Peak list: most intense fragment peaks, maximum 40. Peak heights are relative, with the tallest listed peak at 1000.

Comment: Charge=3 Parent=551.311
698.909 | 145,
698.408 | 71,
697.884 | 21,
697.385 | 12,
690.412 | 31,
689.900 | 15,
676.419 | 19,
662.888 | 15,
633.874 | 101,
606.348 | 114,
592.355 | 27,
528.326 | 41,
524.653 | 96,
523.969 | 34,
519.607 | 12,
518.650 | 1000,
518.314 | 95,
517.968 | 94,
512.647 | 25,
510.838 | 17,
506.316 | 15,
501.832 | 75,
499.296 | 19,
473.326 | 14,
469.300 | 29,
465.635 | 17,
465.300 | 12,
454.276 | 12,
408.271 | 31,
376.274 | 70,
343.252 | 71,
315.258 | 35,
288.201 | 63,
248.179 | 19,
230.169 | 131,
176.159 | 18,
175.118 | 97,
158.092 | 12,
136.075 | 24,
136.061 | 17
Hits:
1) [+229.1629]-LPEK[+229.1629]EQT[+79.9663]IR, confident, 99%
Elemental formula: C64[13C]8H125N16[15N]2O23P | Theoretical neutral mass: 1650.9112 Da | Explained intensity: 63% | Bond coverage: 5 of 8 | From protein: Multimeric flavodoxin WrbA family protein (CA_C3341, Q97DX9) | Protein positions: 195-203 | Taxon: Clostridium acetobutylicum | Measured neutral mass: 1650.911 Da
Assignments: y1-NH3+ (158.092), y1+ (175.118), intact tag (230.169), y2+ (288.201), a1+ (315.258), b1+ (343.252), y4-H3PO4+ (499.296), precursor-H3PO4+++ (518.650), b5++ (528.326), b6++ (592.355), y8-H3PO4++ (606.348), b7-H3PO4++ (633.874), b8-H3PO4++ (690.412)

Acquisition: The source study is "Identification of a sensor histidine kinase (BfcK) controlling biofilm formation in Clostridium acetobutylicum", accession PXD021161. Material from Clostridium acetobutylicum was analysed. Phosphoproteomic comparison of Clostridium acetobutylicum strains, including a histidine kinase (bfcK) disruptant that loses biofilm formation, grown in P2 medium. Cells were sampled at 12 h (exponential) and 36 h (solventogenesis) and analysed by TMT-labelled proteomics and phosphoproteomics. Conditions of this sample: medium: P2 fermentation medium. The digestion used trypsin. The instrument was Q Exactive, and the fragmentation method was HCD.